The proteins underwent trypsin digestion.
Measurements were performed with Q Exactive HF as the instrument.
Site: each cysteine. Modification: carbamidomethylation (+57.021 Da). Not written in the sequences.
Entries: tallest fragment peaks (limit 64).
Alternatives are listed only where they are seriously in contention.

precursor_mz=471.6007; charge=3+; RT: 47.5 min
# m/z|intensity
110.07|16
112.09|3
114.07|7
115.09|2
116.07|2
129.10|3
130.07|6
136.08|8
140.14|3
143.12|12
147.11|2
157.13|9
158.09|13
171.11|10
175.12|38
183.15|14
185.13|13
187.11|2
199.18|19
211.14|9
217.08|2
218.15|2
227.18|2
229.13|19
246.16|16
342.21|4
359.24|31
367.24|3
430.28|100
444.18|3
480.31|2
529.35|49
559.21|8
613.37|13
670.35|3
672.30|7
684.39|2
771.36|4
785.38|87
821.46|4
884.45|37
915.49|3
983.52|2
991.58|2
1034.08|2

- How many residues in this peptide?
  Residue count: 13.

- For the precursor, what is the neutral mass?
  Take the m/z, subtract 1.00728, multiply what remains by 3, and you get 1411.780 Da.

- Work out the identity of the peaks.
  175.12: y1
246.16: y2
359.24: y3
430.28: y4
529.35: y5
915.49: y9
227.18: b2
670.35: b6
785.38: b7
884.45: b8
983.52: b9
158.09: y1-NH3
229.13: y2-NH3
342.21: y3-NH3
199.18: a2
143.12: VA-CO internal
157.13: AL-CO internal
171.11: VA internal
185.13: AL internal
444.18: DRGD internal
112.09: imm(R-NH3)

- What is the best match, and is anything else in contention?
    LLDRGDDVVALAR (very strong)

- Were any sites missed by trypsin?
  Missed cleavage count: 1; located after R4.

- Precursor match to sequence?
  By calculation the m/z is 471.6001, which means an error of +1.4 ppm.

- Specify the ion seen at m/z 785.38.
  At m/z 785.38 the ion is b7, which denotes the first 7 residues (LLDRGDD), charge 1+.

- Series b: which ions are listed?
  b2, b6, b7, b8 and b9.